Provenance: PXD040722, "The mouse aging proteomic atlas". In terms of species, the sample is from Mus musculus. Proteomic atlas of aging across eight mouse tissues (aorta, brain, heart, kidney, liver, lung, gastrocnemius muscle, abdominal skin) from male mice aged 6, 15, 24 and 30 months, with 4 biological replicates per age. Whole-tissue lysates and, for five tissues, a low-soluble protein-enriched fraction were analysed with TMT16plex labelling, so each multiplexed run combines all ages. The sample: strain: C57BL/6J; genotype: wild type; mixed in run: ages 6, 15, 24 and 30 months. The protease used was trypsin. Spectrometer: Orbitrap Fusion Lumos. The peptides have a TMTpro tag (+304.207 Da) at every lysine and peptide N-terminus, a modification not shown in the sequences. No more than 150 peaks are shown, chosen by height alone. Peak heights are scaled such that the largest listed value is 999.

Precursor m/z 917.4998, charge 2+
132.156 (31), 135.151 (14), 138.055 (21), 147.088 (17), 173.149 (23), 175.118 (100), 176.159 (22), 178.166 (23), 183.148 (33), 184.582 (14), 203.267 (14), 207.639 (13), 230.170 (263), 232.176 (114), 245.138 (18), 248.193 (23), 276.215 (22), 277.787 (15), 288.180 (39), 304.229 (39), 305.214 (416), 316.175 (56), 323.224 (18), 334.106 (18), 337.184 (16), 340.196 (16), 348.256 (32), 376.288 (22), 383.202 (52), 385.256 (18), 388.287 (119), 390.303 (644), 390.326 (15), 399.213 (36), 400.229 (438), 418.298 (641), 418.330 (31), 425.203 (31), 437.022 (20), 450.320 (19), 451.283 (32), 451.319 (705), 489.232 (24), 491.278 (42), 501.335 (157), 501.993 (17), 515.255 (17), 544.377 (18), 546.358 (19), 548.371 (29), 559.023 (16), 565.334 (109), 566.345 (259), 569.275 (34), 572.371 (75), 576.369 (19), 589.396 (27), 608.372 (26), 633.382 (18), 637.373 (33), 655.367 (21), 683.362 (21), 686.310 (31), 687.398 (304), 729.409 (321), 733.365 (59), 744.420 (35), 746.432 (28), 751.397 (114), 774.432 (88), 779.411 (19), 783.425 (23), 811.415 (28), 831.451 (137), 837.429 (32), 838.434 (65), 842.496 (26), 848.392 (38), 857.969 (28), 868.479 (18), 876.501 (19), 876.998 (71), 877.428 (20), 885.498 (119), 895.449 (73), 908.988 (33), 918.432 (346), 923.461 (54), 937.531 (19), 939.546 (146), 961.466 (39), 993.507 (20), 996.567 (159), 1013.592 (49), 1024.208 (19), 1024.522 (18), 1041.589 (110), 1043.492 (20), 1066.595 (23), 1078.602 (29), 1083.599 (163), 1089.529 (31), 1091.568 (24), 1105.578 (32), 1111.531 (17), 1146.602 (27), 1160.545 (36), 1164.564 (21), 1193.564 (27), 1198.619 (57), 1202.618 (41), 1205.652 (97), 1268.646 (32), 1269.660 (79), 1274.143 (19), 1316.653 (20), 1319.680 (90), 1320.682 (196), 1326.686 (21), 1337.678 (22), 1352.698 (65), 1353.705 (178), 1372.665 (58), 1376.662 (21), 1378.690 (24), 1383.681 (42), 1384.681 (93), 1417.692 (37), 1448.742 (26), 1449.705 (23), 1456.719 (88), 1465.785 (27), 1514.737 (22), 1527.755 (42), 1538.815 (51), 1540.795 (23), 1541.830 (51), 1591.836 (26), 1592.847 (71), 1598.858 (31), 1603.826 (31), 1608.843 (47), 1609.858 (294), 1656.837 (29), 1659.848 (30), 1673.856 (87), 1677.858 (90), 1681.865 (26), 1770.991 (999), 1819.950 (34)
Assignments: y1 = 451.319, y2 = 566.345, y3 = 729.409, y4 = 842.496, y5 = 939.546, y6 = 996.567, y7 = 1083.599, y8 = 1198.619, y9 = 1269.660, b1 = 418.298, b2 = 565.334, b4 = 751.397, b5 = 838.434, b6 = 895.449, b8 = 1105.578, b9 = 1268.646, b10 = 1383.681, y10-CH4SO = 1352.698, b2-CH4SO = 501.335, b3-CH4SO = 572.371, b4-CH4SO = 687.398, b5-CH4SO = 774.432, b6-CH4SO = 831.451, b8-CH4SO = 1041.589, b10-CH4SO = 1319.680, a1 = 390.303, a3 = 608.372, prec-CH4SO 2+ = 885.498, prec-NH3 2+ = 908.988, internal-M[Oxidation]AD = 334.106, internal-PIYD = 489.232, whole tag = 305.214, reporter = 135.151
Best candidate: IM[Oxidation]ADSGPIYDK (99%)
PTMs: oxidation on M2
Formula: C69[13C]14H134N14[15N]4O25S
Monoisotopic mass: 1832.9839 Da
Mass error: +0.6 ppm
Bonds covered: 10 of 10
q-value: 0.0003
Protein match: Thrombospondin-1 (Thbs1, P35441)
Location: 1131-1141
Taxon: Mus musculus
Measured neutral mass: 1832.985 Da
Order taken from the database: none